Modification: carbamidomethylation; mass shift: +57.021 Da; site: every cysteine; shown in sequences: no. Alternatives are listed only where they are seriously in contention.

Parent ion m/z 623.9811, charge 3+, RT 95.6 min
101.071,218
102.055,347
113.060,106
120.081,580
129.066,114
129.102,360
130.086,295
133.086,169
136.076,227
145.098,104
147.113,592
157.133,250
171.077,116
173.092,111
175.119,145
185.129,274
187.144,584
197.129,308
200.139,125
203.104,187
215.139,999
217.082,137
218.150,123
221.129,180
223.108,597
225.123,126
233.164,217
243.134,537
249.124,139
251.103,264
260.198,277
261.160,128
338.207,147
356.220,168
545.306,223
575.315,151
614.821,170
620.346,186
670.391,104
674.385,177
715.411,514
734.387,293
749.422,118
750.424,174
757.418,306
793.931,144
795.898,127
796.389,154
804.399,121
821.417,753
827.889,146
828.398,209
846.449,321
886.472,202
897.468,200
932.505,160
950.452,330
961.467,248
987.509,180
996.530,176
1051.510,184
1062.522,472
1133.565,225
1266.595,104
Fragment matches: 147.113 y1 +K | 260.198 y2 +L | 620.346 y5 +NM(+15.99)V | 734.387 y6 +N | 821.417 y7 +S | 950.452 y8 +E | 1051.510 y9 +T | 1266.595 y12 +SGA | 243.134 b2 +EI | 356.220 b3 +I | 129.102 y1-H2O | 130.086 y1-NH3 | 670.391 y6-CH4SO | 757.418 y7-CH4SO | 804.399 y7-NH3 | 987.509 y9-CH4SO | 225.123 b2-H2O | 338.207 b3-H2O | 102.055 a1 | 215.139 a2 | 120.081 imm. F
Best hit: EIIFTSGATESNNM(+15.99)VLK
Assignment confidence: secure
Chemical formula: C80H132N20O29S
Calculated mass: 1868.9190 Da
Explained intensity: 43%
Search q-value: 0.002
Measured neutral mass: 1868.921 Da
Order not fixed by the main ion series: E1-I2, F4-T5, S6-A8, N13-V15
Likely interfering peptide: IGESWVITEGR, charge 2, m/z 623.83; its peaks: 175.119 y1 | 575.315 y5 | 674.385 y6 | 886.472 b8 | 1133.565 y10

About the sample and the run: The sample was obtained from Saccharomyces cerevisiae. Mitochondria solubilised in digitonin for blue-native PAGE slices, or in Laemmli buffer for SDS-PAGE sections; in-gel tryptic digestion; nano-LC C18 reversed phase; Orbitrap Exploris 480, positive mode, data-dependent HCD MS/MS, label-free. Conditions of this sample: material: mitochondria. The protease here was trypsin. Run on Orbitrap Exploris 480.